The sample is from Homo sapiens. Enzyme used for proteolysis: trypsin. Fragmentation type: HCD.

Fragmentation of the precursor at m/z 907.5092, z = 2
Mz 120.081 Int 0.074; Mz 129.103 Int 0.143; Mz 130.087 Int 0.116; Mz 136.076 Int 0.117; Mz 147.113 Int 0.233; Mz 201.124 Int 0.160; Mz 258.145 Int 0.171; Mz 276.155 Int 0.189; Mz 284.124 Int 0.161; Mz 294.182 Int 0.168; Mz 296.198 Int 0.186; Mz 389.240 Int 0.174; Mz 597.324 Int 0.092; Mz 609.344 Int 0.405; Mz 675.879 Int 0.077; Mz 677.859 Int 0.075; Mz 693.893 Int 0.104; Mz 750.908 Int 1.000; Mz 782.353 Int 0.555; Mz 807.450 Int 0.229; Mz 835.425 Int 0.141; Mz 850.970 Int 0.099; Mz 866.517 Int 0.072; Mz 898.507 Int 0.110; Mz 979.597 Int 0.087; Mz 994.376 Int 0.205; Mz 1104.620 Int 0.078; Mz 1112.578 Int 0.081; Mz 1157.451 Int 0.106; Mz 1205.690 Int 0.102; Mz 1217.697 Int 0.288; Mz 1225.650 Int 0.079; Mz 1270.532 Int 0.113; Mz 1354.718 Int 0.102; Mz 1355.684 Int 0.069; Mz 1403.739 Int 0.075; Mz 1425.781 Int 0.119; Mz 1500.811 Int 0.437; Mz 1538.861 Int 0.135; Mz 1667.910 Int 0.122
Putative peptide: LSLPADIRLPEGYLEK
Conf.: very strong
Chemical formula: C83H136N20O25; Cleavages seen: 12 of 15; From protein: Cyclin-dependent kinase 16 (CDK16, Q00536); Residues: 118-133
Assignments:
750.908: y13^2
1500.811: y13
609.344: y10^2
1217.697: y10
147.113: y1
807.450: y14^2
276.155: y2
296.198: b3-H2O
389.240: y3
258.145: y2-H2O
284.124: internal-PAD
201.124: b2
129.103: y1-H2O
835.425: y7
1538.861: b14
1667.910: b15
1425.781: b13
136.076: imm Y
130.087: y1-NH3
898.507: parent-H2O^2
1205.690: b11
850.970: y15^2
597.324: b6
979.597: b9
1104.620: y9
1403.739: y12
866.517: b8